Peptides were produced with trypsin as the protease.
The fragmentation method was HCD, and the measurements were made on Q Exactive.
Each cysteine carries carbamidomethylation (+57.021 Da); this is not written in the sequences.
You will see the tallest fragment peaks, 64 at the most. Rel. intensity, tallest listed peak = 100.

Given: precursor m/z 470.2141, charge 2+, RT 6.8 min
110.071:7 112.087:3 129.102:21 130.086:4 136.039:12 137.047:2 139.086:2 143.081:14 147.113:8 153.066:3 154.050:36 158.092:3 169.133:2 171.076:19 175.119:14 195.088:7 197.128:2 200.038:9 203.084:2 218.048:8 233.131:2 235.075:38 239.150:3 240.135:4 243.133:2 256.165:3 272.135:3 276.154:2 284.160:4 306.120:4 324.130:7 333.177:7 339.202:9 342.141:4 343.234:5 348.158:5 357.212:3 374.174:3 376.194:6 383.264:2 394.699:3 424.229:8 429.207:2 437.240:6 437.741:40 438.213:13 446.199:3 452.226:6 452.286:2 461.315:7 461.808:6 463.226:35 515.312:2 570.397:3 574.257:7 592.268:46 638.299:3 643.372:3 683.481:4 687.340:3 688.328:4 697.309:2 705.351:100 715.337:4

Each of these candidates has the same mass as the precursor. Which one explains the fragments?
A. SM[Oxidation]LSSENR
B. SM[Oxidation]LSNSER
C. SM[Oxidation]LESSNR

The answer is C. Matching the b and y ions to the spectrum gives 5 for A, 5 for B and 7 for C.

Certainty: 0.99
Assignments:
- 175.12: y1
- 376.19: y3
- 463.23: y4
- 592.27: y5
- 705.35: y6
- 235.08: b2
- 348.16: b3
- 158.09: y1-NH3
- 272.14: y2-NH3
- 446.20: y4-NH3
- 574.26: y5-H2O
- 687.34: y6-H2O
- 688.33: y6-NH3
- 171.08: b2-CH4SO
- 284.16: b3-CH4SO
- 438.21: precursor-CH4SO²⁺
- 243.13: internal-LE
- 112.09: immonium R-NH3